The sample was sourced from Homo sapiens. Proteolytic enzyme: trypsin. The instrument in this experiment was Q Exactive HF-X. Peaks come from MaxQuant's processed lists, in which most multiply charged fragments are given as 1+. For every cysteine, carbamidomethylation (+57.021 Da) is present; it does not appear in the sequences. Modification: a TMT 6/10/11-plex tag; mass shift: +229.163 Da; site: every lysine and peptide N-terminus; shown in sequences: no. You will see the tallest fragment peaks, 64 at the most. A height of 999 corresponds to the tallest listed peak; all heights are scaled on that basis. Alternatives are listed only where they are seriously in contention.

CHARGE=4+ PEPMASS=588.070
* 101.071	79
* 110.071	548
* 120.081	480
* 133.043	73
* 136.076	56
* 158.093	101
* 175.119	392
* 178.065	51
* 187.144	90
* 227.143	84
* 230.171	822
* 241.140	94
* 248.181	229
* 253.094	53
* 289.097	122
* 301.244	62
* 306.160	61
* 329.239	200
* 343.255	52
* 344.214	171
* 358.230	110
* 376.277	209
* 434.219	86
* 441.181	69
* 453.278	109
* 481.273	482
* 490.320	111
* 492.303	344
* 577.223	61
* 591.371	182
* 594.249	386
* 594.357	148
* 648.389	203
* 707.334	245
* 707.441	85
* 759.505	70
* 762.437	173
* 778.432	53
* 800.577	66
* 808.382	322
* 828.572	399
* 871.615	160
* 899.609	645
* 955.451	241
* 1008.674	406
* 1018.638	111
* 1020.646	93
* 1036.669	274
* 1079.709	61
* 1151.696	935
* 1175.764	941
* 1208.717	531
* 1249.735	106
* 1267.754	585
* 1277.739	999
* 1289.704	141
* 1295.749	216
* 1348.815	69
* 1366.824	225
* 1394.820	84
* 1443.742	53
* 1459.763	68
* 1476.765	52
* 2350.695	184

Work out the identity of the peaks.
175.119: y(1)+ +R
306.160: y(2)+ +M
434.219: y(3)+ +Q
594.249: y(4)+ +C
707.334: y(5)+ +L
808.382: y(6)+ +T
955.451: y(7)+ +F
358.230: b(1)+ +Q
828.572: b(3)+ +IK
899.609: b(4)+ +A
1036.669: b(5)+ +H
1151.696: b(6)+ +D
1208.717: b(7)+ +G
1295.749: b(8)+ +S
1394.820: b(9)+ +V
158.093: y(1)-NH3+
577.223: y(4)-NH3+
1277.739: b(8)-H2O+
762.437: b(10)-H2O++
800.577: a(3)+
871.615: a(4)+
1008.674: a(5)+
1267.754: a(8)+
1366.824: a(9)+
253.094: int(HD)
289.097: int(CQ)
101.071: immonium Q
110.071: immonium H
120.081: immonium F
133.043: immonium C(cam)
230.171: intact tag

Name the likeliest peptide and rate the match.
QIKAHDGSVFTLCQMR
Confidence: 0.99

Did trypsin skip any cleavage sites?
missed=1; after K3.